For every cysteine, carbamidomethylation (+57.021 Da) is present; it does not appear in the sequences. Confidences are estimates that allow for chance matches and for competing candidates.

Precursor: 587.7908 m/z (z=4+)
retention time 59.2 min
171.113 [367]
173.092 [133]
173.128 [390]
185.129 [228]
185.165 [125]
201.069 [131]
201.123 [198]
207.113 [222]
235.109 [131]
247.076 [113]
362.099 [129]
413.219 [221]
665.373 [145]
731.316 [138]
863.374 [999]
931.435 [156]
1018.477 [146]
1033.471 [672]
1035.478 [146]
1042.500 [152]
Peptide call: ALCDRDVTVTAIGIGDMFHEK [90%]
Modified residues: only the fixed ones
Elemental formula: C100H162N28O33S2
Monoisotopic mass: 2347.1301 Da
Explained intensity: 78%
Bonds covered: 6 of 20
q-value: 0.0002
Protein's organism: Homo sapiens
Precursor neutral mass: 2347.134 Da
Matched peaks:
413.219  y(3)
207.113  y(3) 2+
863.374  y(7)
1033.471  y(9)
185.129  b(2)
731.316  b(6)
931.435  b(8)
171.113  internal IG
173.092  internal TA
173.128  internal VT-CO
201.123  internal VT
247.076  internal DM

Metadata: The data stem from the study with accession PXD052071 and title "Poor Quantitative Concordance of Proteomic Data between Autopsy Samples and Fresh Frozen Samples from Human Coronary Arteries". Organism of origin: Homo sapiens. Enzymatic digestion was performed using trypsin. Fragment spectra were generated by HCD and measured on Q Exactive HF.